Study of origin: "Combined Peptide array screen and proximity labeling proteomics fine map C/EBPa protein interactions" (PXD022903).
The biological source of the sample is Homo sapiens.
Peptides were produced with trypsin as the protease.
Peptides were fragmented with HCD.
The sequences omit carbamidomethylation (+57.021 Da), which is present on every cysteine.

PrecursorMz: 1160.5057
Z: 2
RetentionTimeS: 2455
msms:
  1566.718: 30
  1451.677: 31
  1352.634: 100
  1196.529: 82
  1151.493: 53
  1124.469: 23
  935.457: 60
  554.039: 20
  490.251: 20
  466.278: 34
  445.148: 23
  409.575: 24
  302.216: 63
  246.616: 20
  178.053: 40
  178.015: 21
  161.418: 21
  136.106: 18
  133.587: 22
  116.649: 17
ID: SSGCAYQDVGVTCPEQDKYR, probability 0.90
PTMs: only the fixed ones | Molecular formula: C95H146N28O36S2 | Monoisotopic mass: 2318.9896 Da | Precursor error: +3.1 ppm | Cleavages seen: 6 of 19 | Measured neutral mass: 2318.997 Da
Peak labels:
- 466.278: y3
- 935.457: y7
- 1196.529: y9
- 1352.634: y11
- 1451.677: y12
- 1566.718: y13
- 1124.469: b11
- 445.148: b5-H2O
- 1151.493: parent-H2O++